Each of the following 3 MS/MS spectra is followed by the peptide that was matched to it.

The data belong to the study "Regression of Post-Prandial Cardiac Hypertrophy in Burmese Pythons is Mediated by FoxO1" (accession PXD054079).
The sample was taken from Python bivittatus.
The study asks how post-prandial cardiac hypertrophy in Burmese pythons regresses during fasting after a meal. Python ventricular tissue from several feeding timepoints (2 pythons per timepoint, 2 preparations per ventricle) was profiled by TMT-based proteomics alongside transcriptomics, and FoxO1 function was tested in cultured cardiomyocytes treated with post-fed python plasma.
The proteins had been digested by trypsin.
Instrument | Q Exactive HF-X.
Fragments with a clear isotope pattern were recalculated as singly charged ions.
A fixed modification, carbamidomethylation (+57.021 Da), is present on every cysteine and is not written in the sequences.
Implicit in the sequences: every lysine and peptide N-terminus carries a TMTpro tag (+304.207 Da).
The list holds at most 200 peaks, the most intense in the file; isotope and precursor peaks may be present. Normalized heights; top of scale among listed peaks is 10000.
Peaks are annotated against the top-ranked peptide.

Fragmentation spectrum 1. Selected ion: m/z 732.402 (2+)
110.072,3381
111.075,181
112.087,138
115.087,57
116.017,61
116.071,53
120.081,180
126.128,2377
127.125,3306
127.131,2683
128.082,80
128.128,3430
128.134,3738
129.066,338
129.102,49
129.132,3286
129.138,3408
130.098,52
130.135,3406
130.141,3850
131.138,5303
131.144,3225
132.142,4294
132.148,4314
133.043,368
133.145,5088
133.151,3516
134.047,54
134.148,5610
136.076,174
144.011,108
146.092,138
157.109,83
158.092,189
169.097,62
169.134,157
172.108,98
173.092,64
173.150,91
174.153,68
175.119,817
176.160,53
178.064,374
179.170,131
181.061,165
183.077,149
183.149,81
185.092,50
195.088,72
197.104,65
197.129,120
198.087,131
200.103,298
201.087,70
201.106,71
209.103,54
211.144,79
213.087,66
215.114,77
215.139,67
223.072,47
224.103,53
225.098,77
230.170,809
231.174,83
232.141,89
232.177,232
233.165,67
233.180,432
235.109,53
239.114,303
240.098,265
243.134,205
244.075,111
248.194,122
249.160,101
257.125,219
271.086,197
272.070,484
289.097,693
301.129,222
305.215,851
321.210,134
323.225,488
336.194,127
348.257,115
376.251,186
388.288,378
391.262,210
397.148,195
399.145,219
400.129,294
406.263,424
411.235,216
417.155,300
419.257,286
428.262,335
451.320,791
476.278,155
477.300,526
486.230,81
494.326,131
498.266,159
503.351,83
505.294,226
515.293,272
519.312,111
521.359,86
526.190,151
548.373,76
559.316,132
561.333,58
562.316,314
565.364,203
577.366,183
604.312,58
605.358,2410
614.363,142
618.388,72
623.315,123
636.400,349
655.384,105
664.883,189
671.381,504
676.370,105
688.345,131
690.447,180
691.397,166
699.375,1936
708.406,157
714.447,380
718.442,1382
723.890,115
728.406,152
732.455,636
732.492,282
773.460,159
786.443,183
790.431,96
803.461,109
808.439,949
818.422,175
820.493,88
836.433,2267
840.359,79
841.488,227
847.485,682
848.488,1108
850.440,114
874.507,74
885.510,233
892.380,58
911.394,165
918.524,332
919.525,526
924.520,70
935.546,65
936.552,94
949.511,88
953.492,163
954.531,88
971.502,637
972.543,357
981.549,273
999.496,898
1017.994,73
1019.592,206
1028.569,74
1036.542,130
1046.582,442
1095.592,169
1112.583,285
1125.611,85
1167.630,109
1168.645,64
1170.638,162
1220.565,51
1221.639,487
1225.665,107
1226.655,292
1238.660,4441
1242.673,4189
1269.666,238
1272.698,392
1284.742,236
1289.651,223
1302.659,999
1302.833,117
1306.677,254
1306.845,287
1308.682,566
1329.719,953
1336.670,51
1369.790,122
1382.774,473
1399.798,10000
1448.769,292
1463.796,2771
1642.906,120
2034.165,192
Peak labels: {"175.119": "y1", "232.141": "y2", "428.262": "y4", "515.293": "y5", "614.363": "y6", "728.406": "y7", "841.488": "y8", "419.257": "b1", "476.278": "b2", "623.315": "b3", "850.440": "b5", "949.511": "b6", "1036.542": "b7", "157.109": "y1-H2O", "158.092": "y1-NH3", "215.114": "y2-NH3", "411.235": "y4-NH3", "498.266": "y5-NH3", "924.520": "y9-CH4SO", "971.502": "y9-NH3", "981.549": "y10-CH4SO", "559.316": "b3-CH4SO", "786.443": "b5-CH4SO", "885.510": "b6-CH4SO", "972.543": "b7-CH4SO", "391.262": "a1", "723.890": "precursor-NH3++", "1463.796": "precursor", "112.087": "imm R-NH3", "305.215": "cleaved tag", "126.128": "reporter", "127.125": "reporter", "127.131": "reporter", "128.128": "reporter", "128.134": "reporter", "129.132": "reporter", "129.138": "reporter", "130.135": "reporter", "130.141": "reporter", "131.138": "reporter", "131.144": "reporter", "132.142": "reporter", "132.148": "reporter", "133.145": "reporter", "133.151": "reporter", "134.148": "reporter"}
Putative peptide: NGM(+15.99)LNVSPVGR (prob. 0.90)
Protein: Phosphomannomutase (PMM2, A0A9F3W0M4)
Order taken from the database: P8-V9

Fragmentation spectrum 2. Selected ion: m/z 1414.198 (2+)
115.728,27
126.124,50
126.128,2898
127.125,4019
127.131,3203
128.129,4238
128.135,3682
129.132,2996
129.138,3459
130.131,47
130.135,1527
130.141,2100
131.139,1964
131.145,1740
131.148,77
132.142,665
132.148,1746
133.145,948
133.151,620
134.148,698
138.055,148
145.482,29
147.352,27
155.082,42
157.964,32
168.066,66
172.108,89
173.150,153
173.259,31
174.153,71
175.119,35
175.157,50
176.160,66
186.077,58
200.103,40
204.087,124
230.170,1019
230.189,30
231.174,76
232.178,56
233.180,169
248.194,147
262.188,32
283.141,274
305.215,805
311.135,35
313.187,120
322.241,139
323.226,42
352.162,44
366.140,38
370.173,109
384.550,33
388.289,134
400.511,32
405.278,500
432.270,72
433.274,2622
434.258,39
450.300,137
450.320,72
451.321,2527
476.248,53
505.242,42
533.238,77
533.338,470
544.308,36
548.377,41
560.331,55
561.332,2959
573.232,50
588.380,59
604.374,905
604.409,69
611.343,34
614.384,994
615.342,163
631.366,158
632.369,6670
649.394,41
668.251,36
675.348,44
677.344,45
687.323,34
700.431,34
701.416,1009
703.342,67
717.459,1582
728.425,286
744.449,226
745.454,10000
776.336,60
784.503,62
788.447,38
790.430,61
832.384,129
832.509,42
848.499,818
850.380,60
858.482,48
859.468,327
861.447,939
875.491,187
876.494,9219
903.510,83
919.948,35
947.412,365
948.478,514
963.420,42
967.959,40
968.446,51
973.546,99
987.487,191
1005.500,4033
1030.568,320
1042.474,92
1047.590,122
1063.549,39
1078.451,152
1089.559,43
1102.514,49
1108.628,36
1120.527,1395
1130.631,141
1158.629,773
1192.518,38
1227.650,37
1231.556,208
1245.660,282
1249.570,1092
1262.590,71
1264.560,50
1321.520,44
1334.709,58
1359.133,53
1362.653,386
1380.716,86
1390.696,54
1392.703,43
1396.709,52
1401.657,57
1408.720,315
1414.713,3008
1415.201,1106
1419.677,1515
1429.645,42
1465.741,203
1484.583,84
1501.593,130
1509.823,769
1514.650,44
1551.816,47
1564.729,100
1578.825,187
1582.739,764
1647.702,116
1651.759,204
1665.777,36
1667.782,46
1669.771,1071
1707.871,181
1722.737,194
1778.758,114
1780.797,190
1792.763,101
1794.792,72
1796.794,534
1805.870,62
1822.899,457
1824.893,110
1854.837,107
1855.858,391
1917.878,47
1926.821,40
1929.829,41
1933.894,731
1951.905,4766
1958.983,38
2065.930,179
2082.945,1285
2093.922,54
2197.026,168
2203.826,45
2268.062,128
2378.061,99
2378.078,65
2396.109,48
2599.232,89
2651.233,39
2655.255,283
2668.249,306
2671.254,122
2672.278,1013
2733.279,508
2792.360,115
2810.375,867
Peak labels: {"451.321": "y1", "614.384": "y2", "701.416": "y3", "861.447": "y4", "948.478": "y5", "1005.500": "y6", "1120.527": "y7", "1249.570": "y8", "1362.653": "y9", "1419.677": "y10", "1582.739": "y11", "1669.771": "y12", "1854.837": "y14", "1951.905": "y15", "2082.945": "y16", "433.274": "b1", "561.332": "b2", "632.369": "b3", "745.454": "b4", "876.494": "b5", "973.546": "b6", "1030.568": "b7", "1158.629": "b8", "1245.660": "b9", "1408.720": "b10", "1465.741": "b11", "1578.825": "b12", "1707.871": "b13", "1822.899": "b14", "987.487": "y6-H2O", "1102.514": "y7-H2O", "1231.556": "y8-H2O", "1401.657": "y10-H2O", "1564.729": "y11-H2O", "1651.759": "y12-H2O", "1780.797": "y13-NH3", "1933.894": "y15-H2O", "2065.930": "y16-NH3", "544.308": "b2-NH3", "615.342": "b3-NH3", "728.425": "b4-NH3", "858.482": "b5-H2O", "859.468": "b5-NH3", "1227.650": "b9-H2O", "1805.870": "b14-NH3", "405.278": "a1", "533.338": "a2", "604.374": "a3", "717.459": "a4", "848.499": "a5", "1130.631": "a8", "1380.716": "a10", "155.082": "internal PG", "172.108": "internal QA-CO", "200.103": "internal QA", "283.141": "internal PGQ", "313.187": "internal QAI", "370.173": "internal PGQS", "533.238": "internal PGQSY", "305.215": "cleaved tag", "126.124": "reporter", "126.128": "reporter", "127.125": "reporter", "127.131": "reporter", "128.129": "reporter", "128.135": "reporter", "129.132": "reporter", "129.138": "reporter", "130.131": "reporter", "130.135": "reporter", "130.141": "reporter", "131.139": "reporter", "131.145": "reporter", "131.148": "reporter", "132.142": "reporter", "132.148": "reporter", "133.145": "reporter", "133.151": "reporter", "134.148": "reporter"}
Putative peptide: QQAIMPGQSYGLEDGSCSYK (prob. 0.99)
Protein: Heterogeneous nuclear ribonucleoprotein L isoform X1 (HNRNPL, A0A9F2R6T5)
Order taken from the database: none

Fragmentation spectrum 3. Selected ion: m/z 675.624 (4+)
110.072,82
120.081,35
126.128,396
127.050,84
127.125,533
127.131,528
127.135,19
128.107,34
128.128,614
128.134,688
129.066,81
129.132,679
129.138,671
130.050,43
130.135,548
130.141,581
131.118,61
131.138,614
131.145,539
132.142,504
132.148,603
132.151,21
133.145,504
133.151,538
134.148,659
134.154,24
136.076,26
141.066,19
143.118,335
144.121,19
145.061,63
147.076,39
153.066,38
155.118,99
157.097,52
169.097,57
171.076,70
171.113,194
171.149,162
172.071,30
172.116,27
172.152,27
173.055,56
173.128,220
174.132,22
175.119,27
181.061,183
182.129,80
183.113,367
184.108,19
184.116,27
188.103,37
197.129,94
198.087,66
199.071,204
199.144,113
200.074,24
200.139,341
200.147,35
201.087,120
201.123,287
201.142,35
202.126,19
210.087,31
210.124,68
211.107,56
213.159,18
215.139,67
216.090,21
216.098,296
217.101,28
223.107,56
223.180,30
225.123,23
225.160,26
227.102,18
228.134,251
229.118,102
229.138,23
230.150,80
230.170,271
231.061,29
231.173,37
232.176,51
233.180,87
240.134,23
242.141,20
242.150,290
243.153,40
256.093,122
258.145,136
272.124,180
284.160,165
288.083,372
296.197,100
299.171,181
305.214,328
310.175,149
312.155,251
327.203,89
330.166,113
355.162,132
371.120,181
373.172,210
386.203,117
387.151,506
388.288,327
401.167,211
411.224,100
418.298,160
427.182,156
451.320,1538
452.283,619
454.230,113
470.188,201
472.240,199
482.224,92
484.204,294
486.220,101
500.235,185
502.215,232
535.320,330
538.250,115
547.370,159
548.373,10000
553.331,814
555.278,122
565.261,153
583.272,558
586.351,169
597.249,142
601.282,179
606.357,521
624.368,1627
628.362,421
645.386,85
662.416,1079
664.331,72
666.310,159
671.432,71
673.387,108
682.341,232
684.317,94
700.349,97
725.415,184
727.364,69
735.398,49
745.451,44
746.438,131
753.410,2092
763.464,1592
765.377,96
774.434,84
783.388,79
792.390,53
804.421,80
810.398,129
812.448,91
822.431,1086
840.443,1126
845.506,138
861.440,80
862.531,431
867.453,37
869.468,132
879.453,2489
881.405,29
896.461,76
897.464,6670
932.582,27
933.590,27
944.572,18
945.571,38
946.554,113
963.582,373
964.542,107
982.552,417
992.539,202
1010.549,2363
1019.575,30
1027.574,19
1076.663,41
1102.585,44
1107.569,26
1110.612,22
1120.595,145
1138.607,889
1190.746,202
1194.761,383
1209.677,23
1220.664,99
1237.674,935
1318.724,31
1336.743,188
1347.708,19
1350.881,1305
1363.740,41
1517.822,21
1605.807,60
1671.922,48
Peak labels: {"451.320": "y1", "548.373": "y2", "662.416": "y3", "763.464": "y4", "862.531": "y5", "963.582": "y6", "1076.663": "y7", "1363.740": "y10", "452.283": "b1", "553.331": "b2", "624.368": "b3", "753.410": "b4", "840.443": "b5", "897.464": "b6", "1010.549": "b7", "1138.607": "b8", "1237.674": "b9", "1336.743": "b10", "645.386": "y3-NH3", "745.451": "y4-H2O", "746.438": "y4-NH3", "845.506": "y5-NH3", "945.571": "y6-H2O", "946.554": "y6-NH3", "1671.922": "y13-H2O", "535.320": "b2-H2O", "606.357": "b3-H2O", "735.398": "b4-H2O", "822.431": "b5-H2O", "879.453": "b6-H2O", "992.539": "b7-H2O", "1120.595": "b8-H2O", "1318.724": "b10-H2O", "1605.807": "b13-H2O", "725.415": "a4", "812.448": "a5", "869.468": "a6", "982.552": "a7", "1110.612": "a8", "1209.677": "a9", "127.050": "internal SG-H2O", "143.118": "internal GI-CO", "145.061": "internal SG", "157.097": "internal VG", "171.113": "internal GI", "171.149": "internal VV-CO", "173.055": "internal GD", "173.128": "internal TV-CO", "183.113": "internal TV-H2O", "188.103": "internal TN-CO", "197.129": "internal LT-H2O", "198.087": "internal TN-H2O", "199.144": "internal VV", "200.139": "internal QV-CO", "201.087": "internal AE", "201.123": "internal TV", "215.139": "internal LT", "216.098": "internal TN", "228.134": "internal QV", "229.118": "internal DL", "231.061": "internal DD", "240.134": "internal SGI-H2O", "242.150": "internal IQ", "258.145": "internal SGI", "272.124": "internal VGD", "288.083": "internal GDD", "299.171": "internal GIQ", "312.155": "internal DLT-H2O", "327.203": "internal QVV", "330.166": "internal DLT", "386.203": "internal SGIQ", "387.151": "internal VGDD", "401.167": "internal GDDL", "120.081": "imm F", "305.214": "cleaved tag", "126.128": "reporter", "127.125": "reporter", "127.131": "reporter", "127.135": "reporter", "128.128": "reporter", "128.134": "reporter", "129.132": "reporter", "129.138": "reporter", "130.135": "reporter", "130.141": "reporter", "131.138": "reporter", "131.145": "reporter", "132.142": "reporter", "132.148": "reporter", "132.151": "reporter", "133.145": "reporter", "133.151": "reporter", "134.148": "reporter", "134.154": "reporter", "144.121": "internal GI-CO isotope", "172.116": "internal GI isotope", "172.152": "internal VV-CO isotope", "174.132": "internal TV-CO isotope", "184.116": "internal TV-H2O isotope", "200.147": "internal VV isotope", "202.126": "internal TV isotope", "217.101": "internal TN isotope", "229.138": "internal QV isotope", "243.153": "internal IQ isotope"}
Putative peptide: FTAESGIQVVGDDLTVTNPK (prob. 0.99)
Protein: phosphopyruvate hydratase (LOC103054153, A0A9F2RFP1)
Order taken from the database: G11-D13